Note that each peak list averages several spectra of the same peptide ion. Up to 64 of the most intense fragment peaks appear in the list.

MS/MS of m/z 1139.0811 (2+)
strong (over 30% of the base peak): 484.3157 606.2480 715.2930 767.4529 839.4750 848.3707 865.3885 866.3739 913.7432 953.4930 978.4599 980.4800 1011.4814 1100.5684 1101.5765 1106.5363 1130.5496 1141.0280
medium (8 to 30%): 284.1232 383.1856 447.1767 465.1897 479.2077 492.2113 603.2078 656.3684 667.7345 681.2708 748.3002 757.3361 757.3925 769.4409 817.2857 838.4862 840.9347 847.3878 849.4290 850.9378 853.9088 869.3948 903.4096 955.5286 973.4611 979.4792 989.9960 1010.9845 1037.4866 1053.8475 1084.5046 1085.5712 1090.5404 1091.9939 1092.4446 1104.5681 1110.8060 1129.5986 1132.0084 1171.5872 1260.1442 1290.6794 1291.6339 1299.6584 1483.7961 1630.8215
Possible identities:
  VDSYLESAIQAFDAPWPVIR (confidence 99%)
PTMs: none
Theoretical neutral mass: 2276.1477 Da
Matched intensity: 33%
Backbone bonds with an ion: 10 of 19
Stretches of unproven order: V1-Y4, L5-S7, P15-W16, P17-R20
Assigned peaks: y8+ 953.49; y6+ 767.45; b10+ 1106.54; b8+ 865.39; b9+ 978.46; y4+ 484.32; precursor-NH3++ 1130.55; y9+ 1100.57; y11+ 1299.66; y7+ 838.49; b4-H2O+ 447.18; y10+ 1171.59; y17-H2O++ 979.48; y13+ 1483.80; b3-H2O+ 284.12; b4+ 465.19; int DSYL 479.21; b8-H2O+ 847.39

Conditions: The sample is from Zea mays. Frag. method: CID.